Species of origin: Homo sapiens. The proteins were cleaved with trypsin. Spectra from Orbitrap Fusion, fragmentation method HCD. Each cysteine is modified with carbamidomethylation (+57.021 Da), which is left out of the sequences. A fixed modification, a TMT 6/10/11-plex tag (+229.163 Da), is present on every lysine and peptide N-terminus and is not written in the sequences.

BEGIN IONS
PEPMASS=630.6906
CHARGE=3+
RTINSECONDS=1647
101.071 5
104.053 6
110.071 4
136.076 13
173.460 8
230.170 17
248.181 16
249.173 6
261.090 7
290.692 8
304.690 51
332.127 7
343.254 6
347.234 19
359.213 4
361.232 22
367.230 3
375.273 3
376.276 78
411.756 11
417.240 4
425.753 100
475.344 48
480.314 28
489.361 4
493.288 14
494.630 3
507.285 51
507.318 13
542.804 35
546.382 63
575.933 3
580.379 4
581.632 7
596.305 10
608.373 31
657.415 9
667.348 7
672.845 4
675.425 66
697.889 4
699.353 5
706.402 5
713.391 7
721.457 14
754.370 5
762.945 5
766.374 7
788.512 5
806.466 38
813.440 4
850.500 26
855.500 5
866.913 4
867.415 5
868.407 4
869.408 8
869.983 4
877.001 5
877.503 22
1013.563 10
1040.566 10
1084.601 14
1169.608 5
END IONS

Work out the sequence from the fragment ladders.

The precursor is at m/z 630.6906, its charge is 3+, and its neutral mass is 1889.050 Da.

Take water plus a proton (19.018) as the start and read the y series from the C-terminus:
y1 376.276: +357.258 = K(+229.16)
y2 475.344: +99.068 = V
y3 546.382: +71.038 = A
y4 675.425: +129.043 = E
y5 806.466: +131.041 = M
y6 877.503: +71.037 = A
y7 1040.566: +163.063 = Y
y8 1169.608: +129.042 = E
Step from the final y ion to the whole peptide (MH+): 720.45 = a gap that this step does not resolve

b ions read from the N-terminal end; the starting point is a proton (1.007):
b1 343.254: +342.247 = L/I with the terminal +229.16
b2 480.314: +137.060 = H
b3 608.373: +128.059 = Q
b4 721.457: +113.084 = L/I
b5 850.500: +129.043 = E
b6 1013.563: +163.063 = Y
b7 1084.601: +71.038 = A

Answer: the peptide is IHQIEYAMEAVK, with calculated mass 1889.049 Da. These steps cannot tell L from I.

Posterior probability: 0.99
Identified fragments: 101.071 (imm Q); 104.053 (imm M); 110.071 (imm H); 136.076 (imm Y); 230.170 (intact tag); 261.090 (int(ME)); 304.690 (b3^2); 332.127 (int(AME)); 343.254 (b1); 361.232 (b4^2); 376.276 (y1); 417.240 (b5-17^2); 425.753 (b5^2); 475.344 (y2); 480.314 (b2); 507.285 (b6^2); 542.804 (b7^2); 546.382 (y3); 580.379 (a3); 608.373 (b3); 657.415 (y4-18); 672.845 (b9^2); 675.425 (y4); 699.353 (b10-18^2); 721.457 (b4); 806.466 (y5); 850.500 (b5); 877.503 (y6); 1013.563 (b6); 1040.566 (y7); 1084.601 (b7); 1169.608 (y8)